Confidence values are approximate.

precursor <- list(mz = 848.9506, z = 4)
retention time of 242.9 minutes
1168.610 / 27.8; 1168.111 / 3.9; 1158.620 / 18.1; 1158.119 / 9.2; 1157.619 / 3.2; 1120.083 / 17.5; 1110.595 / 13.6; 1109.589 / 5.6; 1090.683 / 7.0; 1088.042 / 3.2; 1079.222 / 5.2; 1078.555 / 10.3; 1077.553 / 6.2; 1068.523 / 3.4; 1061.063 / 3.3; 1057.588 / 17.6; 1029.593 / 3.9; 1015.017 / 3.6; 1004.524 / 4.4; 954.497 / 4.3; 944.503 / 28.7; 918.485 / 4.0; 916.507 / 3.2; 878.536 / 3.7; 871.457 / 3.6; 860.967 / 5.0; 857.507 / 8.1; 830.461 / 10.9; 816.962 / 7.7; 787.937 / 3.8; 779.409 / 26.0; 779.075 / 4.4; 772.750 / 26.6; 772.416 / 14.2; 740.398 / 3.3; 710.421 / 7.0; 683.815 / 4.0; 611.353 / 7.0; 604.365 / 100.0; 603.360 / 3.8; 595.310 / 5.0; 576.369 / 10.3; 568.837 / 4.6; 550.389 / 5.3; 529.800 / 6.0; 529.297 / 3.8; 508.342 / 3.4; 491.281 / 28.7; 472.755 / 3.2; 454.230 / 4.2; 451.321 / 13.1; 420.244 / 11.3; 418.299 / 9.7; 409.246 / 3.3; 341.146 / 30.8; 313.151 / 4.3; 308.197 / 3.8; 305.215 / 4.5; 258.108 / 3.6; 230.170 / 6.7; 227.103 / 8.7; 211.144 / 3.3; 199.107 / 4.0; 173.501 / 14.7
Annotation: {"y1 +K[TMTpro]": 451.321, "y2 +C[Carbamidomethyl]": 611.353, "y3 +V": 710.421, "y12²⁺": 1015.017, "y14²⁺ +PL": 1120.083, "y15²⁺ +P": 1168.610, "y15³⁺": 779.409, "b1 +[TMTpro]-D": 420.244, "b2 +A": 491.281, "b3 +I": 604.365, "b5 +PE": 830.461, "b6 +N": 944.503, "b7 +L": 1057.588, "a3": 576.369, "a6": 916.507, "a7": 1029.593, "internal PE-CO": 199.107, "internal IP": 211.144, "internal PE": 227.103, "internal LPP": 308.197, "internal PEN": 341.146, "internal PPLT": 409.246, "internal IPEN": 454.230, "tag ion": 305.215}
Match: [TMTpro]-DAIPENLPPLTADFAEDK[TMTpro]DVC[Carbamidomethyl]K[TMTpro] + a sodium ion in place of a proton (+21.982 Da) (site open) (90%)
Source protein: Albumin (ALB, P02769) | Location: 319-340

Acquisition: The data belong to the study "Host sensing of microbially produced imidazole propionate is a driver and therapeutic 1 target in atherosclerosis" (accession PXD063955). Species: Mus musculus. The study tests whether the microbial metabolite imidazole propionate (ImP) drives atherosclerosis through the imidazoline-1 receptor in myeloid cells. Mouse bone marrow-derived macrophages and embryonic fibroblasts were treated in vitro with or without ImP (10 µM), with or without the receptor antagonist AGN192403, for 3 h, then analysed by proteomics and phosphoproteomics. The proteins had been digested by trypsin. Fragment spectra were generated by HCD and measured on Orbitrap Fusion.